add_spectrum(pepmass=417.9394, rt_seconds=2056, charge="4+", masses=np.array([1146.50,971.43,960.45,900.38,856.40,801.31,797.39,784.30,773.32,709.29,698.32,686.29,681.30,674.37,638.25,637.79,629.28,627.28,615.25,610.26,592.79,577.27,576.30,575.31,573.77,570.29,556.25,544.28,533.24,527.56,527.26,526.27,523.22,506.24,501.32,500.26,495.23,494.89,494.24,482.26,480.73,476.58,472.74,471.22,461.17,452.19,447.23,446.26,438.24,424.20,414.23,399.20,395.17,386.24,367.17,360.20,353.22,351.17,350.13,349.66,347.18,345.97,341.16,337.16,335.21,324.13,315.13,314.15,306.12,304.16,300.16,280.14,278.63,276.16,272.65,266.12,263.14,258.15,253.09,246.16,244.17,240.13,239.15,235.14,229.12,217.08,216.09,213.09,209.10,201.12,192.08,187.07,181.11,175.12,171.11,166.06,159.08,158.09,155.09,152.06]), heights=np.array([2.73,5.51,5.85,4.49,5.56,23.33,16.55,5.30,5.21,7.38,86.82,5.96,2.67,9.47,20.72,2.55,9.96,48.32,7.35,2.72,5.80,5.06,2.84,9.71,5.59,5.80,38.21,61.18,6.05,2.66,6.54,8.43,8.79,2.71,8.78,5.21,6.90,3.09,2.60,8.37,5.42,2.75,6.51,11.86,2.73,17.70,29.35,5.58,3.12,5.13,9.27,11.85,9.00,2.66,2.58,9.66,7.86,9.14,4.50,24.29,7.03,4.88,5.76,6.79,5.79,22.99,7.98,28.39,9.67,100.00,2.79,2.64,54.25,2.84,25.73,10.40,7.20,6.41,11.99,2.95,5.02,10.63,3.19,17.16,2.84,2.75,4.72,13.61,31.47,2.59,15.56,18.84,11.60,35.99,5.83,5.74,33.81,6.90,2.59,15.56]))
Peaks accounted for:
y1: 175.12
y2: 304.16
y4: 556.25
y4 2+: 278.63
y5: 627.28
y5 2+: 314.15
y6: 698.32
y6 2+: 349.66
y7: 797.39
y7 2+: 399.20
y8: 960.45
y8 2+: 480.73
y10 2+: 573.77
y11 2+: 637.79
y12 3+: 471.22
y13 3+: 494.89
y14 3+: 533.24
b2: 187.07
b4: 395.17
b7: 709.29
b9: 971.43
y1-NH3: 158.09
y5-NH3: 610.26
y6-NH3: 681.30
y11-NH3 2+: 629.28
a2: 159.08
a4: 367.17
internal VA: 171.11
internal AH-CO: 181.11
internal AH: 209.10
internal YV-CO: 235.14
internal HD: 253.09
internal YV: 263.14
internal HQ: 266.12
internal AAH: 280.14
internal QGE: 315.13
internal DAH: 324.13
internal AHQ: 337.16
internal GEY: 350.13
internal DAHQ: 452.19
Sequence: ADAHQGEYVAAHDER
Confidence in the match: very high, 99%
Modified residues: none
Calculated mass: 1667.7288 Da
Bond coverage: 12 of 14
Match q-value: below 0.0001
Measured neutral mass: 1667.728 Da

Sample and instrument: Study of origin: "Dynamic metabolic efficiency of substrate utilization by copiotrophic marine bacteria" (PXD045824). The study's record names Alteromonas macleodii and Ruegeria pomeroyi DSS-3. Digestion of the proteins employed trypsin. Spectra were acquired on Orbitrap Fusion.